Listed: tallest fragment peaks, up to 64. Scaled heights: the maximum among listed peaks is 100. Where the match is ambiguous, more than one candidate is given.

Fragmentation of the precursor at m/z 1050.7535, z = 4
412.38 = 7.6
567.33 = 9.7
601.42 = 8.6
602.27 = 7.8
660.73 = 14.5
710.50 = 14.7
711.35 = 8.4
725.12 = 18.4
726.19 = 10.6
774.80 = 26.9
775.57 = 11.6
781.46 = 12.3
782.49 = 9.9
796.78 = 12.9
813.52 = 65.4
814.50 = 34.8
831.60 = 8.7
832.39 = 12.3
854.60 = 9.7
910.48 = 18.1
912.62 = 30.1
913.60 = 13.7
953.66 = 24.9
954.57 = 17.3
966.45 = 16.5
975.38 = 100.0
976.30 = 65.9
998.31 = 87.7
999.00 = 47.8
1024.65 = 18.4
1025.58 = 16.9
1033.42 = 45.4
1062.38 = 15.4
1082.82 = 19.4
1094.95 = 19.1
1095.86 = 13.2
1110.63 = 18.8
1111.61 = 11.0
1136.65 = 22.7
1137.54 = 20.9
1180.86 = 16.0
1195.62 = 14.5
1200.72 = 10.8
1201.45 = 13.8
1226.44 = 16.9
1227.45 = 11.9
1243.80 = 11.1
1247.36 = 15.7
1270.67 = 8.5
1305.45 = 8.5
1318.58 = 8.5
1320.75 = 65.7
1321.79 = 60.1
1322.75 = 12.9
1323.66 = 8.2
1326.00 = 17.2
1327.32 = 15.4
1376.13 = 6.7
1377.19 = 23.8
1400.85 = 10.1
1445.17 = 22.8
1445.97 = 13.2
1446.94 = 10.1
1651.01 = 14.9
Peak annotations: y11 at 1320.75, y11 iso1 at 1321.79, y16^2+ at 953.66, y9 at 1110.63, y12^2+ at 725.12, y7 at 910.48, y22^2+ at 1247.36, b24^2+ at 1327.32, y5 at 710.50, b11-NH3 at 1195.62, y6 at 781.46, y9 iso1 at 1111.61, y32^3+ at 1200.72, b15^2+ at 854.60, b5 at 601.42, y5 iso1 at 711.35
Putative IDs: {"NPFNKPNIETGENHN[Deamidated]GQSISN[Deamidated]ENDVKPISIEAPQFYR": "15%", "NPFNKPNIETGENHN[Deamidated]GQSISNEN[Deamidated]DVKPISIEAPQFYR": "10%", "NPFNKPNIETGENHN[Deamidated]GQ[Deamidated]SISNENDVKPISIEAPQFYR": "10%", "N[Deamidated]PFNKPNIETGENHN[Deamidated]GQSISNENDVKPISIEAPQFYR": "5%"}

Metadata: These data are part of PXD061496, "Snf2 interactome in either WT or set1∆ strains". Origin (species): Saccharomyces cerevisiae. Proteolytic enzyme: trypsin. Instrument used: Orbitrap Fusion. Fragment m/z values are accurate only to about 0.5.